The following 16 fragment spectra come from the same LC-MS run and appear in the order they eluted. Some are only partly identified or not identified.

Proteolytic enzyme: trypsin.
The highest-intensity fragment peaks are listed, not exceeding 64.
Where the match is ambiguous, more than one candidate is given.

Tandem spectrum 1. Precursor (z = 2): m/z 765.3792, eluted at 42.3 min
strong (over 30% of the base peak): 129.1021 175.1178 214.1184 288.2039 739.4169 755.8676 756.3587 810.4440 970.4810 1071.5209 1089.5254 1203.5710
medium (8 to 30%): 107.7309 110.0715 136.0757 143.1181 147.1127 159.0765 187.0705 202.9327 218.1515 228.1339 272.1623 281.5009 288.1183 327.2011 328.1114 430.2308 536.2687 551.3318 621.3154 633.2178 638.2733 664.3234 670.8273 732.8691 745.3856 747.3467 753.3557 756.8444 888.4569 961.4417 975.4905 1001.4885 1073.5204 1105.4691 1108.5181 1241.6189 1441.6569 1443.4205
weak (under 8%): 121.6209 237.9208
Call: TGEGLTC(+57.02)ASTFTKR as its M+1 isotope
Posterior probability: 0.99
Peak assignments: 175.1178 -> y1; 551.3318 -> y4; 739.4169 -> y6; 810.4440 -> y7; 970.4810 -> y8; 1071.5209 -> y9; 536.2687 -> y9++; 1241.6189 -> y11; 621.3154 -> y11++; 159.0765 -> b2; 288.1183 -> b3; 755.8676 -> p-H2O++; 756.3587 -> p-NH3++; 187.0705 -> internal GE; 272.1623 -> internal GLT

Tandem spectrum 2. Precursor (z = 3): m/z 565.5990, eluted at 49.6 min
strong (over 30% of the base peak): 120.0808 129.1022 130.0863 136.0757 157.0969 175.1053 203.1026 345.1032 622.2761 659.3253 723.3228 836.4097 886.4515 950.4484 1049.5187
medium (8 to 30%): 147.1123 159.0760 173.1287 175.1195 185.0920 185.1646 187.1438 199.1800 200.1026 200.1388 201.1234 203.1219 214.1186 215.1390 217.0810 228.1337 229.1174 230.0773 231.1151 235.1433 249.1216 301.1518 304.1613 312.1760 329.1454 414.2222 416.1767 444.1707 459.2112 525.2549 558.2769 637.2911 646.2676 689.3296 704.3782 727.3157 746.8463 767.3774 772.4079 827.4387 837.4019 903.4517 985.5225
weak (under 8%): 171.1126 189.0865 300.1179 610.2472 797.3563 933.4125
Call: YVGHHTDFVAFDER as its M+2 isotope
Posterior probability: 0.40
Peak assignments: 175.1195 -> y1; 304.1613 -> y2; 637.2911 -> y5; 229.1174 -> b4++; 235.1433 -> a2; 120.0808 -> imm(F); 136.0757 -> imm(Y)

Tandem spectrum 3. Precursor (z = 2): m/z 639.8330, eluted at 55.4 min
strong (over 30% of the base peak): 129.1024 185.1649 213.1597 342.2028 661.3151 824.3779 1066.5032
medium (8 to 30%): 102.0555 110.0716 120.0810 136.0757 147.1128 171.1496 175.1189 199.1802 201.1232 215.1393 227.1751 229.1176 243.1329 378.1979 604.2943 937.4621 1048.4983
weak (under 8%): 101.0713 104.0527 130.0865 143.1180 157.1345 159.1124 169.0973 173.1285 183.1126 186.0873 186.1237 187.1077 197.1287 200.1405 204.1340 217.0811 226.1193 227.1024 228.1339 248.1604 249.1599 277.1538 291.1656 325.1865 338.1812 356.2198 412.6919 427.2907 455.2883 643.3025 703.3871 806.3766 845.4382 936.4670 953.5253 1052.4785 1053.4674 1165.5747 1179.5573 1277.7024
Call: IVEIYGPESSGK
Posterior probability: 0.90
Peak assignments: 147.1128 -> y1; 204.1340 -> y2; 291.1656 -> y3; 378.1979 -> y4; 604.2943 -> y6; 661.3151 -> y7; 824.3779 -> y8; 412.6919 -> y8++; 937.4621 -> y9; 1066.5032 -> y10; 1165.5747 -> y11; 213.1597 -> b2; 342.2028 -> b3; 455.2883 -> b4; 129.1024 -> y1-H2O; 130.0865 -> y1-NH3; 186.1237 -> y2-H2O; 187.1077 -> y2-NH3; 643.3025 -> y7-H2O; 1048.4983 -> y10-H2O; 185.1649 -> a2; 427.2907 -> a4; 201.1232 -> internal VE-CO; 215.1393 -> internal EI-CO; 217.0811 -> internal ES; 227.1024 -> internal PE; 229.1176 -> internal VE; 243.1329 -> internal EI; 249.1599 -> internal IY-CO; 277.1538 -> internal IY; 102.0555 -> imm(E); 136.0757 -> imm(Y)

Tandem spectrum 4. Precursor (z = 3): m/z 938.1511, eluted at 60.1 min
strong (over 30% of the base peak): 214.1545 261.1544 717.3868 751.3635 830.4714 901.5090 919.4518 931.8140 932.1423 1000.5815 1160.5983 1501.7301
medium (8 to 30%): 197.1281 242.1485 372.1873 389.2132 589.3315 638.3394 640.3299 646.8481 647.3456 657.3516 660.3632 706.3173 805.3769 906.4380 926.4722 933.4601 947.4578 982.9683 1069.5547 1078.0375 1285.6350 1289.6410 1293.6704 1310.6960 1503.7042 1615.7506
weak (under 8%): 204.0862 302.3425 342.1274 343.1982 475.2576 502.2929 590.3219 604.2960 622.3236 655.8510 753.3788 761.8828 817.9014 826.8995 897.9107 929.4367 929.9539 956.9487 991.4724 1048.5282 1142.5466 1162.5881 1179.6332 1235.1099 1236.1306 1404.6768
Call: QLTGKEPSKNLNPDEC(+57.02)VALGASIQGGK as its M+1 isotope
Posterior probability: 0.99
Peak assignments: 261.1544 -> y3; 389.2132 -> y4; 502.2929 -> y5; 589.3315 -> y6; 660.3632 -> y7; 717.3868 -> y8; 830.4714 -> y9; 901.5090 -> y10; 1000.5815 -> y11; 1160.5983 -> y12; 1289.6410 -> y13; 1404.6768 -> y14; 1501.7301 -> y15; 751.3635 -> y15++; 1615.7506 -> y16; 1078.0375 -> y21++; 1142.5466 -> y22++; 1235.1099 -> y24++; 1285.6350 -> y25++; 242.1485 -> b2; 343.1982 -> b3; 657.3516 -> b6; 1310.6960 -> b12; 655.8510 -> b12++; 761.8828 -> b14++; 906.4380 -> b16++; 991.4724 -> b18++; 372.1873 -> y4-NH3; 640.3299 -> b6-NH3; 1179.6332 -> b11-NH3; 590.3219 -> b11-NH3++; 1293.6704 -> b12-NH3; 646.8481 -> b12-H2O++; 647.3456 -> b12-NH3++; 753.3788 -> b14-NH3++; 817.9014 -> b15-NH3++; 897.9107 -> b16-NH3++; 947.4578 -> b17-NH3++; 982.9683 -> b18-NH3++; 214.1545 -> a2; 931.8140 -> p-H2O+++; 932.1423 -> p-NH3+++; 342.1274 -> internal PDE

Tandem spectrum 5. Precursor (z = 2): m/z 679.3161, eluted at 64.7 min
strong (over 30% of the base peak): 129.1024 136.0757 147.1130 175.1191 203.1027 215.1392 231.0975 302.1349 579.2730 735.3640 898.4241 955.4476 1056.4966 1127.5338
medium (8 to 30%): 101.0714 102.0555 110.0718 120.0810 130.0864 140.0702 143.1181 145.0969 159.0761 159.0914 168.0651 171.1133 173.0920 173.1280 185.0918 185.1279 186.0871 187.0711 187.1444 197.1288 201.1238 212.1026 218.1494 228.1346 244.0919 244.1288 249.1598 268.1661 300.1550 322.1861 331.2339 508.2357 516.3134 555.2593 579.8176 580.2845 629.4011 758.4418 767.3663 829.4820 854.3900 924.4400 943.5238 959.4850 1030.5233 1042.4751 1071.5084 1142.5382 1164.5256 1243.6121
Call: SGVAGMSGVSSDFR as its M+1 isotope
Posterior probability: 0.65
Peak assignments: 175.1191 -> y1; 322.1861 -> y2; 767.3663 -> y7; 854.3900 -> y8; 1042.4751 -> y10; 244.1288 -> b3; 120.0810 -> imm(F)

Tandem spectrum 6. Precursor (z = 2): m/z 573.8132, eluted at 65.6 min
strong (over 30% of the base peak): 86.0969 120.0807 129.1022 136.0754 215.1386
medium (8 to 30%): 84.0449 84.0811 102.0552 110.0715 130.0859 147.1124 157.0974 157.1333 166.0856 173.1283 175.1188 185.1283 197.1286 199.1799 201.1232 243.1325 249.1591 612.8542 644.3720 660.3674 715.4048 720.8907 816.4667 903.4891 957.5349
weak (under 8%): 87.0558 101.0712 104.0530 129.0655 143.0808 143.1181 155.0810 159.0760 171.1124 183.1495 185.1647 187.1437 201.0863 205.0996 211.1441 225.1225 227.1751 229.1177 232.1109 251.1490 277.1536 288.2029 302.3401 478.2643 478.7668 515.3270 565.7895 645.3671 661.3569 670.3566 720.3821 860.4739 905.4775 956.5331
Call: ELSTAENILR as its M+1 isotope
Posterior probability: 0.99
Peak assignments: 175.1188 -> y1; 288.2029 -> y2; 515.3270 -> y4; 644.3720 -> y5; 715.4048 -> y6; 816.4667 -> y7; 903.4891 -> y8; 243.1325 -> b2; 225.1225 -> b2-H2O; 102.0552 -> a1; 215.1386 -> a2; 84.0449 -> imm(E-H2O); 86.0969 -> imm(L/I); 87.0558 -> imm(N)

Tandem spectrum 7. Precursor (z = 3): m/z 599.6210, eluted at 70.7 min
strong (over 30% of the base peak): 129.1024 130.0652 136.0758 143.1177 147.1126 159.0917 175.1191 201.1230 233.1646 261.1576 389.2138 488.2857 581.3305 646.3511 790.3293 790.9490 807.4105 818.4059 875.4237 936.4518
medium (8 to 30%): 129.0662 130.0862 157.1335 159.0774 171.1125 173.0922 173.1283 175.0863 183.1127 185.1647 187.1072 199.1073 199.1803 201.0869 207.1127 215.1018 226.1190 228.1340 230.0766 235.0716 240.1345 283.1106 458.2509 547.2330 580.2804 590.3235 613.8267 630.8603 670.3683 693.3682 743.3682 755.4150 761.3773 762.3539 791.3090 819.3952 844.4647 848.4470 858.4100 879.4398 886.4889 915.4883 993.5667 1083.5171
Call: EC(+57.02)KFWGLGGDGTVGANK as its M+1 isotope
Posterior probability: 0.99
Peak assignments: 147.1126 -> y1; 261.1576 -> y2; 389.2138 -> y4; 488.2857 -> y5; 646.3511 -> y7; 761.3773 -> y8; 818.4059 -> y9; 875.4237 -> y10; 129.1024 -> y1-H2O; 130.0862 -> y1-NH3; 743.3682 -> y8-H2O; 547.2330 -> b4-H2O; 790.3293 -> b6-H2O; 791.3090 -> b6-NH3; 228.1340 -> internal GLG; 230.0766 -> internal GGD; 159.0917 -> imm(W)

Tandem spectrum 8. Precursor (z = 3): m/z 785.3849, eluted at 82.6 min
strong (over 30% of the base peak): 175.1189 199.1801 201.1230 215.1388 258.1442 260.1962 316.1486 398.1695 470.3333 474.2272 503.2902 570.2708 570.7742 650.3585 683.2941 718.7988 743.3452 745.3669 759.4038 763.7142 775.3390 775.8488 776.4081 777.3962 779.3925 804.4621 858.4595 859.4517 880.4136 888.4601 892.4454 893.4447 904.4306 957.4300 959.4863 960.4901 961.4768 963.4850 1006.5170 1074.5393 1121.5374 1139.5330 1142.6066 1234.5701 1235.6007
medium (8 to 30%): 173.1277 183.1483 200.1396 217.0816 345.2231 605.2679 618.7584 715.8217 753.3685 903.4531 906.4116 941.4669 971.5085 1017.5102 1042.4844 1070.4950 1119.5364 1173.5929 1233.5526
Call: LTDKADTILM(+15.99)NC(+57.02)AEC(+57.02)EPLLK as its M+3 isotope
Posterior probability: 0.99
Peak assignments: 260.1962 -> y2; 470.3333 -> y4; 759.4038 -> y6; 888.4601 -> y7; 959.4863 -> y8; 1119.5364 -> y9; 1233.5526 -> y10; 215.1388 -> b2; 745.3669 -> b7; 858.4595 -> b8; 941.4669 -> y8-H2O; 960.4901 -> y8 iso1

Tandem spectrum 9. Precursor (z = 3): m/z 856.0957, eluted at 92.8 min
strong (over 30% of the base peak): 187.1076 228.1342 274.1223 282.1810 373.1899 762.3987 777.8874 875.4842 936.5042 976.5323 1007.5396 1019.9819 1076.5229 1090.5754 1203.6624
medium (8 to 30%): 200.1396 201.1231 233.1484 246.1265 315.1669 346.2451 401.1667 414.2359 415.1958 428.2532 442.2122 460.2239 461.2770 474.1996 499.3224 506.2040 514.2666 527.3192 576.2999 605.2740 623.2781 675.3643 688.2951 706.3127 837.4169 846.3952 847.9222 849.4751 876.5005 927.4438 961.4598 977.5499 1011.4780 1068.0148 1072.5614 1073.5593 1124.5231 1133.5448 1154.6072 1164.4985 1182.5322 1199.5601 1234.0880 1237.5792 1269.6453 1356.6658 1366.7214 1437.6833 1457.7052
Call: VSLNLGQDNEEYLNTISVDDAKK as its M+1 isotope
Posterior probability: 0.99
Peak assignments: 346.2451 -> y3; 461.2770 -> y4; 576.2999 -> y5; 675.3643 -> y6; 762.3987 -> y7; 875.4842 -> y8; 976.5323 -> y9; 1090.5754 -> y10; 1203.6624 -> y11; 1366.7214 -> y12; 927.4438 -> y16++; 1019.9819 -> y18++; 1076.5229 -> y19++; 1133.5448 -> y20++; 187.1076 -> b2; 414.2359 -> b4; 527.3192 -> b5; 1199.5601 -> b11; 373.1899 -> y7-NH3++; 1072.5614 -> y10-H2O; 1011.4780 -> y18-NH3++; 1068.0148 -> y19-NH3++; 282.1810 -> b3-H2O; 1182.5322 -> b11-NH3; 499.3224 -> a5; 200.1396 -> internal AK; 201.1231 -> internal SL; 228.1342 -> internal LN; 315.1669 -> internal SLN; 401.1667 -> internal VDDA; 428.2532 -> internal SLNL; 1073.5593 -> y10-H2O iso1

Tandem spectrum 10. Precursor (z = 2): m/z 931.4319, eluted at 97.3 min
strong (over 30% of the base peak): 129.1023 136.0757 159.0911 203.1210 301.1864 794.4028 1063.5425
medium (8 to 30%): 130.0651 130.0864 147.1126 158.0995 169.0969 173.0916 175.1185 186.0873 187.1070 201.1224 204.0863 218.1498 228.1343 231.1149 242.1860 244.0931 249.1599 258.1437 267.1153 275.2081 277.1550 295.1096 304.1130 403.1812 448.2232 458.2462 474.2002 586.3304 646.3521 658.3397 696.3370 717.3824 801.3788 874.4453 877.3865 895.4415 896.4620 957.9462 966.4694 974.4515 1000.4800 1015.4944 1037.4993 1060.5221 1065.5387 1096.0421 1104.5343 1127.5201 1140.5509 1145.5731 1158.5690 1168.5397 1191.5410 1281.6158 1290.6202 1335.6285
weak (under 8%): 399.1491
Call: EATDYLMANGVTFM(+15.99)PGK as its M+1 isotope
Posterior probability: 0.99
Peak assignments: 147.1126 -> y1; 301.1864 -> y3; 448.2232 -> y4; 696.3370 -> y6; 966.4694 -> y9; 1037.4993 -> y10; 1168.5397 -> y11; 1281.6158 -> y12; 129.1023 -> y1-H2O; 130.0864 -> y1-NH3; 187.1070 -> y2-NH3; 399.1491 -> b4-H2O; 877.3865 -> b8-H2O; 173.0916 -> a2; 258.1437 -> internal GVT; 136.0757 -> imm(Y)

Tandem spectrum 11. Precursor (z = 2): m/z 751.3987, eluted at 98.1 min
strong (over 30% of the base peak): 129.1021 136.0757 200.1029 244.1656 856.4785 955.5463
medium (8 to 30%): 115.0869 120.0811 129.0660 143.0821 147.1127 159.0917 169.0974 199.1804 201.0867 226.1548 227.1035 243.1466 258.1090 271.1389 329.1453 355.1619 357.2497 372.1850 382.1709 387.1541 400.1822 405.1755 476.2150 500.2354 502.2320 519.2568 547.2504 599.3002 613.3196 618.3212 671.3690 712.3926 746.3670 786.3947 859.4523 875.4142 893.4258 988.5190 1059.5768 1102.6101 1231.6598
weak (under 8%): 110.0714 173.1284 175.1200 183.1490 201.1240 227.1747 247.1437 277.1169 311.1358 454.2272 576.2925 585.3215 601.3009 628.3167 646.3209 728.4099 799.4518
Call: AAGAEFVGAED(+14.02)LIPK
Posterior probability: 0.55
Competing matches: AAGAEFVGAE(+14.02)DLIPK, probability 0.30
Peak assignments for the first candidate: 147.1127 -> y1; 244.1656 -> y2; 357.2497 -> y3; 799.4518 -> y7; 856.4785 -> y8; 955.5463 -> y9; 1102.6101 -> y10; 1231.6598 -> y11; 143.0821 -> b2; 200.1029 -> b3; 271.1389 -> b4; 400.1822 -> b5; 547.2504 -> b6; 646.3209 -> b7; 129.1021 -> y1-H2O; 226.1548 -> y2-H2O; 382.1709 -> b5-H2O; 115.0869 -> a2; 243.1466 -> a4; 372.1850 -> a5; 519.2568 -> a6; 618.3212 -> a7; 129.0660 -> internal AG; 199.1804 -> internal LI-CO; 201.0867 -> internal AE; 227.1747 -> internal LI; 247.1437 -> internal FV; 258.1090 -> internal GAE; 277.1169 -> internal EF; 329.1453 -> internal AGAE; 387.1541 -> internal GAED(+14.02); 405.1755 -> internal GAEF; 120.0811 -> imm(F)

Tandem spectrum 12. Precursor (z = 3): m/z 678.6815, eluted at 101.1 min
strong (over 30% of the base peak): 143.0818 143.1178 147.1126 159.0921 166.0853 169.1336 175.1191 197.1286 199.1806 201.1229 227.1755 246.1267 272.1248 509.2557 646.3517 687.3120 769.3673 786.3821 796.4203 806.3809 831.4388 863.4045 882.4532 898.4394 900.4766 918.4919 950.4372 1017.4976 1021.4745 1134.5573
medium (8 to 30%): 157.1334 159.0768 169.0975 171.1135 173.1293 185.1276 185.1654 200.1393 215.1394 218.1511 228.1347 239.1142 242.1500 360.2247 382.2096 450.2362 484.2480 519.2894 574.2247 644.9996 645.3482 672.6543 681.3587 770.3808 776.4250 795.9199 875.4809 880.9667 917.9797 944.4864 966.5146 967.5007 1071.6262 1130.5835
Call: C(+57.02)IANDIVIIASGC(+57.02)SAQAAAK as its M+1 isotope
Posterior probability: 0.99
Peak assignments: 147.1126 -> y1; 218.1511 -> y2; 360.2247 -> y4; 646.3517 -> y7; 806.3809 -> y8; 863.4045 -> y9; 950.4372 -> y10; 1021.4745 -> y11; 1134.5573 -> y12; 574.2247 -> b5; 687.3120 -> b6; 786.3821 -> b7; 200.1393 -> y2-H2O; 201.1229 -> y2-NH3; 246.1267 -> a2

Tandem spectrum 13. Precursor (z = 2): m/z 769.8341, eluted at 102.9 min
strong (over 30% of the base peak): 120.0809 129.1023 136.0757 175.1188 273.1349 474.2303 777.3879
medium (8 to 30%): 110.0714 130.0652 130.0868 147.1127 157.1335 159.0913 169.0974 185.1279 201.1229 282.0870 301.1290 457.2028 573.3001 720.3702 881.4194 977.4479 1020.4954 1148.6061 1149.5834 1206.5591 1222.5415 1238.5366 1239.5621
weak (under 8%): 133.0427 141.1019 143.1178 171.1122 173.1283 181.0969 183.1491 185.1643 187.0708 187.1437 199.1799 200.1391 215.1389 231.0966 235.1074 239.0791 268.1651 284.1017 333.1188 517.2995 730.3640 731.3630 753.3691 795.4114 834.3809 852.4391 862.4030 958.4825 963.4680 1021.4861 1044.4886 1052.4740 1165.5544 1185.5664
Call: NWGEGW(+31.99)GFVPSDR
Posterior probability: 0.50
Peak assignments: 175.1188 -> y1; 474.2303 -> y4; 573.3001 -> y5; 720.3702 -> y6; 777.3879 -> y7; 1052.4740 -> y9; 1238.5366 -> y11; 301.1290 -> b2; 457.2028 -> y4-NH3; 977.4479 -> y8-H2O; 284.1017 -> b2-NH3; 273.1349 -> a2; 187.0708 -> internal GE; 333.1188 -> internal GW(+31.99)G; 120.0809 -> imm(F); 159.0913 -> imm(W)

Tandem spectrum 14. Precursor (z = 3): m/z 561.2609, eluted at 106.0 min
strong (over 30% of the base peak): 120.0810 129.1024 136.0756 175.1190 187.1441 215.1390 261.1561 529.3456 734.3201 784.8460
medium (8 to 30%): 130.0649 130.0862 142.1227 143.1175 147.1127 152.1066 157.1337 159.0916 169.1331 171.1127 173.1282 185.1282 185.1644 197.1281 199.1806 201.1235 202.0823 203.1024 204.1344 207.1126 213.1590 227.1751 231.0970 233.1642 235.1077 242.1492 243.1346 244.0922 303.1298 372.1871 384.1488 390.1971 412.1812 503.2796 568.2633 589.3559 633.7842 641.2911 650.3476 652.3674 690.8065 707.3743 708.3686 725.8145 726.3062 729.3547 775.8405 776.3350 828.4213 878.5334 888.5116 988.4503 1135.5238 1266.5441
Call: none found

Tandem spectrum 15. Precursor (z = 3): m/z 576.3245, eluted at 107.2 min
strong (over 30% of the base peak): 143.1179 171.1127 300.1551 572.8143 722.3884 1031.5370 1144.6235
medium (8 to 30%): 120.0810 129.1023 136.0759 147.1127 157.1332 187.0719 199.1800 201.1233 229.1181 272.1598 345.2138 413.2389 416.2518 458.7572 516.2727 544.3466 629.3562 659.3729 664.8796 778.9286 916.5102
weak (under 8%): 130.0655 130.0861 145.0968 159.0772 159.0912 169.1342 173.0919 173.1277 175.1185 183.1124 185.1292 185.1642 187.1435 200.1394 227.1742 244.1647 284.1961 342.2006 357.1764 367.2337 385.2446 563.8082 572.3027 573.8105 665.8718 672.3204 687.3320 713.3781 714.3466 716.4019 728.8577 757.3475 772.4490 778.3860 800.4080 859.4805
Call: no confident match

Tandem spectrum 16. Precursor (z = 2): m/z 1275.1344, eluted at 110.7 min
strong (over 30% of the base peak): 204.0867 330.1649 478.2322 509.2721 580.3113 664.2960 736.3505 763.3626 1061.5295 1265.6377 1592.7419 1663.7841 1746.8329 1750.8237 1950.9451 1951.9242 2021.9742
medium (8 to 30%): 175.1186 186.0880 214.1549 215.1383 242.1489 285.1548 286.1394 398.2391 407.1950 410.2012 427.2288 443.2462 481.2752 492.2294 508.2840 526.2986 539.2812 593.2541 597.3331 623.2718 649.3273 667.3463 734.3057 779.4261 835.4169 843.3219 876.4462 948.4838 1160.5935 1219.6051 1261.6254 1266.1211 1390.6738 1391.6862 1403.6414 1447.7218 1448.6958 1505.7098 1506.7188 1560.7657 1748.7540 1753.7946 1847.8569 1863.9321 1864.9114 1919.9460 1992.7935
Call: QIANVASISASDETVGQLVADAMEK as its M+2 isotope
Posterior probability: 0.99
Peak assignments: 407.1950 -> y3; 478.2322 -> y4; 593.2541 -> y5; 664.2960 -> y6; 763.3626 -> y7; 876.4462 -> y8; 1061.5295 -> y10; 1160.5935 -> y11; 1390.6738 -> y13; 1505.7098 -> y14; 1592.7419 -> y15; 1663.7841 -> y16; 1750.8237 -> y17; 1950.9451 -> y19; 2021.9742 -> y20; 242.1489 -> b2; 427.2288 -> b4; 526.2986 -> b5; 597.3331 -> b6; 410.2012 -> b4-NH3; 508.2840 -> b5-H2O; 509.2721 -> b5-NH3; 580.3113 -> b6-NH3; 667.3463 -> b7-NH3; 214.1549 -> a2; 186.0880 -> internal AN; 285.1548 -> internal ANV; 286.1394 -> internal VAD; 330.1649 -> internal ETV; 398.2391 -> internal IANV; 1391.6862 -> y13 iso1; 1506.7188 -> y14 iso1